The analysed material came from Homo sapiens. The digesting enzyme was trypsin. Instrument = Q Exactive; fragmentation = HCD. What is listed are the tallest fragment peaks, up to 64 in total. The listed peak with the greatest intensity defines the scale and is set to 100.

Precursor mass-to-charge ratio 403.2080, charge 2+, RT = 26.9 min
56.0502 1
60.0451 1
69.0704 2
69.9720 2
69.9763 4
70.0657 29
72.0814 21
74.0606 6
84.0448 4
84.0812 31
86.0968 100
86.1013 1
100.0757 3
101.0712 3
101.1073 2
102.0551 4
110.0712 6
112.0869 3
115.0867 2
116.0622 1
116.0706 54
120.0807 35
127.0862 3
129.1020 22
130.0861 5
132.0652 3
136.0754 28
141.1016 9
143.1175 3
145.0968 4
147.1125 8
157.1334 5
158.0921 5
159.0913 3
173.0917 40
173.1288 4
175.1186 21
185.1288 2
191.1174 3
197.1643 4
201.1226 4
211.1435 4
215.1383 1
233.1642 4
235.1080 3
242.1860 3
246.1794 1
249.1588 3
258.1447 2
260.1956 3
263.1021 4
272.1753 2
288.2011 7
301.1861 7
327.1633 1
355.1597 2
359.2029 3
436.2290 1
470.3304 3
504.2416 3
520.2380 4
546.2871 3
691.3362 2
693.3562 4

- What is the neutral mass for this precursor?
  804.401 Da, which is the difference m/z − 1.00728 multiplied by 2.

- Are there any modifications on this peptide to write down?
  No, none to report.

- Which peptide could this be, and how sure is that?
    KEDFLGP	90%

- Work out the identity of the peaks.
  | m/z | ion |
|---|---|
| 70.0657 | immonium P |
| 84.0448 | immonium E-18 |
| 84.0812 | immonium K-17 |
| 86.0968 | immonium L/I |
| 101.1073 | a(1) |
| 102.0551 | immonium E |
| 116.0706 | y(1) |
| 120.0807 | immonium F |
| 173.0917 | y(2) |
| 235.1080 | internal DF-28 |
| 258.1447 | b(2) |
| 263.1021 | internal DF |
| 355.1597 | b(3)-18 |
| 520.2380 | b(4) |

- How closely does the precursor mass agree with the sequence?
  By calculation the m/z is 403.2082, which means an error of -0.4 ppm.

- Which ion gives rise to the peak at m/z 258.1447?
  m/z 258.1447 is identified as b(2), representing the first 2 residues (KE), charge 1+.